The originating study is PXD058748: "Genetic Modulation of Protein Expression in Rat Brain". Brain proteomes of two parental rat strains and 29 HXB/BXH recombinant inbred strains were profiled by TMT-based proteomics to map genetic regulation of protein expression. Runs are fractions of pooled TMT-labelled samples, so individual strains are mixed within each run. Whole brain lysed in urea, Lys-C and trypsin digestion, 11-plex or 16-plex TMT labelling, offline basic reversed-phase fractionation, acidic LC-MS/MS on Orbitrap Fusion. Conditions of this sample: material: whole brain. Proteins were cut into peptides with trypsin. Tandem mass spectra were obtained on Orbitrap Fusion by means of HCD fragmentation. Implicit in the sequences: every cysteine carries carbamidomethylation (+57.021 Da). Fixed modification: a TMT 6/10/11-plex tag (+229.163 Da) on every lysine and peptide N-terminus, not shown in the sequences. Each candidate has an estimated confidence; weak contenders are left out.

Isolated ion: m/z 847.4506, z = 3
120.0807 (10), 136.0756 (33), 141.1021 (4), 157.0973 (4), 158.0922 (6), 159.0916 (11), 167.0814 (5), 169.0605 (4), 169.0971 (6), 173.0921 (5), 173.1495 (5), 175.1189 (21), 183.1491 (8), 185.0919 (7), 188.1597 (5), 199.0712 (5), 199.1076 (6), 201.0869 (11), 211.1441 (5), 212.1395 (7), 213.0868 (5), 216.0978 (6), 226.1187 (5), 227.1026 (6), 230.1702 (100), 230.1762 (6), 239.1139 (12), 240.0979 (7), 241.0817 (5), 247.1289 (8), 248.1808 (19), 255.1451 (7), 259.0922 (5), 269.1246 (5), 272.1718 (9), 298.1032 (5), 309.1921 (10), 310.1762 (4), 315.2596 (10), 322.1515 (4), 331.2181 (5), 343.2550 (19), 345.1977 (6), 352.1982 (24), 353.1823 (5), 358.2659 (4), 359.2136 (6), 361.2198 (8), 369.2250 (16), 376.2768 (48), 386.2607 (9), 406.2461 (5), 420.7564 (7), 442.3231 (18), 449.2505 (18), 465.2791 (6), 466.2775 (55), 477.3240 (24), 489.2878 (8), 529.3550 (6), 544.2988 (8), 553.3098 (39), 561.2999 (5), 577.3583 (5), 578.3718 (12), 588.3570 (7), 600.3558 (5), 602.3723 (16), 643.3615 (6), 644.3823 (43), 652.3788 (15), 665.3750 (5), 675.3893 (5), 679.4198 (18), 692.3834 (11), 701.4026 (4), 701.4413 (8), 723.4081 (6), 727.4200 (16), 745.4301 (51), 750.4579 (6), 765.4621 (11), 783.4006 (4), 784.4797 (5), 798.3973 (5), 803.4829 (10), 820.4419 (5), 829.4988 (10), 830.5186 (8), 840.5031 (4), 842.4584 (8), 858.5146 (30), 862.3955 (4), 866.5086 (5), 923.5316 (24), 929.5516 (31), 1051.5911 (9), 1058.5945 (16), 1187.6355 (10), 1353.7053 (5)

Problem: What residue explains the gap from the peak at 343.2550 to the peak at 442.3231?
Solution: The gap is 99.0681, which matches valine (V), residue mass 99.0684.

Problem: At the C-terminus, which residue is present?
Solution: R, that is, arginine.

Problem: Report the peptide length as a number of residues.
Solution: Peptide length = 22 residues.

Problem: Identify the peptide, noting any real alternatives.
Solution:
  LVSDTLAEESSQQGTLVSPPPR 0.99

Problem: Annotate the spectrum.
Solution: 157.0973 internal-SP-CO, 158.0922 y1-NH3, 167.0814 internal-SP-H2O, 173.0921 internal-AE-CO, 175.1189 y1, 185.0919 internal-SP, 201.0869 internal-AE, 216.0978 internal-SQ, 230.1702 whole tag, 241.0817 internal-EE-H2O, 255.1451 y2-NH3, 259.0922 internal-EE, 272.1718 y2, 315.2596 a1, 343.2550 b1, 352.1982 y3-NH3, 369.2250 y3, 442.3231 b2, 449.2505 y4-NH3, 466.2775 y4, 529.3550 b3, 553.3098 y5, 644.3823 b4, 652.3788 y6, 727.4200 b5-H2O, 745.4301 b5, 765.4621 y7, 830.5186 a6, 840.5031 b6-H2O, 858.5146 b6, 866.5086 y8, 923.5316 y9, 929.5516 b7, 1051.5911 y10, 1058.5945 b8, 1187.6355 b9, 1353.7053 y13

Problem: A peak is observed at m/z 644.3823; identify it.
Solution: You are looking at b4 at m/z 644.3823, which corresponds to the first 4 residues (LVSD), charge 1+.